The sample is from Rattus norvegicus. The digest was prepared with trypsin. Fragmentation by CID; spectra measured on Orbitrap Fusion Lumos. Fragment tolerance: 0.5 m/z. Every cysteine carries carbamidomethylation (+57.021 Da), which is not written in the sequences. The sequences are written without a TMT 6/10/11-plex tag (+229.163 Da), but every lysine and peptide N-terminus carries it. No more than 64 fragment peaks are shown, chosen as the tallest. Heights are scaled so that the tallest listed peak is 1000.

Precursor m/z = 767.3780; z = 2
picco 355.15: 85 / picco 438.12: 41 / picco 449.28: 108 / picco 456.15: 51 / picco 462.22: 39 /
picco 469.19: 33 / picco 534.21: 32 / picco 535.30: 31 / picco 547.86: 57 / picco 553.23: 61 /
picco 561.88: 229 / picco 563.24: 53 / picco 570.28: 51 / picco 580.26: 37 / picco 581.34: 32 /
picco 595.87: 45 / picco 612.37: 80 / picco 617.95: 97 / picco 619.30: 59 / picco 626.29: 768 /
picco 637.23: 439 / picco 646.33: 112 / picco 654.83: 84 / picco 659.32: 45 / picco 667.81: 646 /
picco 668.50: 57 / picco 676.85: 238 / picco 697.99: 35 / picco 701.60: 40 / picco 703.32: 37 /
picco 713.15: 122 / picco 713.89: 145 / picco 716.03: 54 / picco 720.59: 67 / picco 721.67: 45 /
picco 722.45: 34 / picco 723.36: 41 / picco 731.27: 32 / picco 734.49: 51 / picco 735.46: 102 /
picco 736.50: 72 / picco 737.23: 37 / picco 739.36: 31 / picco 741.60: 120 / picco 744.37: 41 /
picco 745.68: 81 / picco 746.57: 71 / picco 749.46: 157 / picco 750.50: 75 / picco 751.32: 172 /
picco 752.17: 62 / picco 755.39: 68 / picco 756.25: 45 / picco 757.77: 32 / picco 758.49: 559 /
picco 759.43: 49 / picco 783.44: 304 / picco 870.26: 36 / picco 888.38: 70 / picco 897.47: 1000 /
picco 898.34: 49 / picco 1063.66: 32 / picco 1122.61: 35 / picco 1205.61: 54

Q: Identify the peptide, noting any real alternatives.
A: VGPYHNPQETY
Est. probability: 99%

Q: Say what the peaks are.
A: [(637.23, "y5"), (751.32, "y6"), (888.38, "y7"), (1205.61, "y10"), (646.33, "b4"), (783.44, "b5"), (897.47, "b6"), (449.28, "b6++"), (1122.61, "b8"), (561.88, "b8++"), (626.29, "b9++"), (676.85, "b10++"), (619.30, "y5-H2O"), (755.39, "a5"), (758.49, "prec-H2O++"), (752.17, "y6 isotope"), (898.34, "b6 isotope")]